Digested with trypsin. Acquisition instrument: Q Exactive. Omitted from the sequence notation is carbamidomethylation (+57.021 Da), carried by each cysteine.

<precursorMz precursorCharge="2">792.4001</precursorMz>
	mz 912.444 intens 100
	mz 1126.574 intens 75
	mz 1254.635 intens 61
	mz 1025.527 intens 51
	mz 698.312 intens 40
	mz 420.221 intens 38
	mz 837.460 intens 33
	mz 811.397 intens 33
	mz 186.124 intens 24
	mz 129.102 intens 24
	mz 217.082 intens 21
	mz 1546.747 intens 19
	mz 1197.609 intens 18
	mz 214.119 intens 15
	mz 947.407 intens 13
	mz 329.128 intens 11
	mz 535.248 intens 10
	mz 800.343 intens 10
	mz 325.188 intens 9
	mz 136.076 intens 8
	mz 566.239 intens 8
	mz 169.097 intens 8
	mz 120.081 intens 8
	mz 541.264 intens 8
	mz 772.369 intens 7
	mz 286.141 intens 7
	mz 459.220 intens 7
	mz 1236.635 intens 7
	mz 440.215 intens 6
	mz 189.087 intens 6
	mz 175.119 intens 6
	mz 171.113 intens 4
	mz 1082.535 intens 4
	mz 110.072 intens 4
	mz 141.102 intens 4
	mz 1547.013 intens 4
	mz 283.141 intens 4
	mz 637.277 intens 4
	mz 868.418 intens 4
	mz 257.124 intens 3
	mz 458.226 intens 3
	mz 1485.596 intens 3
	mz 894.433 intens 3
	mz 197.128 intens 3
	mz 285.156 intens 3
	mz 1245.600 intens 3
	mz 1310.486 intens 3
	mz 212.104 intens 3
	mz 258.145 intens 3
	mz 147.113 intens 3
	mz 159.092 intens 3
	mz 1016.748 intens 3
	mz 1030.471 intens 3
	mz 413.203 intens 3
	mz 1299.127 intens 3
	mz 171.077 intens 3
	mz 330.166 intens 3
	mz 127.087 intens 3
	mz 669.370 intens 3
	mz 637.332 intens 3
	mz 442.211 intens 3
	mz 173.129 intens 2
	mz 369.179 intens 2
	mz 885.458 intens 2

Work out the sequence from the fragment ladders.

For the precursor at m/z 792.4001 in charge state 2+, the neutral mass is 1582.786 Da.

We read the y series from the C-terminus, starting from water plus a proton (19.018):
y1 175.119: +156.101 = R
y? 420.221: +245.102 = possibly M + N
y? 535.248: +115.027 = D
y? 698.312: +163.064 = Y
y? 811.397: +113.085 = L/I
y? 912.444: +101.047 = T
y? 1025.527: +113.083 = L/I
y? 1126.574: +101.047 = T
y? 1197.609: +71.035 = A
y? 1254.635: +57.026 = G
Mass difference, last y ion to MH+: 329.16 = a stretch that the mass alone does not identify

b ladder as read from the N-terminus, with a proton (1.007) as the base:
b2 217.082: +216.075 = possibly D + T, or E + S
b3 330.166: +113.084 = L/I
b? 458.226: +128.060 = possibly Q, or A + G

That gives {216.075}LGATLTLYD{245.102}R; these steps do not settle the rest. Mass does not tell L from I, so L stands for either.

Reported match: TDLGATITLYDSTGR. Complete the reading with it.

The gap of 216.075 is TD, calculated 216.075.
The gap of 245.102 is STG, calculated 245.101.
Total: 1582.784 Da calculated, 1582.786 Da from the precursor.

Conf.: 99%
Ion assignments: 136.076 -> imm. Y | 171.113 -> int LG | 175.119 -> y1 | 189.087 -> a2 | 217.082 -> b2 | 286.141 -> int DLG | 330.166 -> b3 | 369.179 -> b4-18 | 420.221 -> y4 | 440.215 -> b5-18 | 458.226 -> b5 | 535.248 -> y5 | 541.264 -> b6-18 | 698.312 -> y6 | 811.397 -> y7 | 894.433 -> y8-18 | 912.444 -> y8 | 1025.527 -> y9 | 1126.574 -> y10 | 1197.609 -> y11 | 1236.635 -> y12-18 | 1254.635 -> y12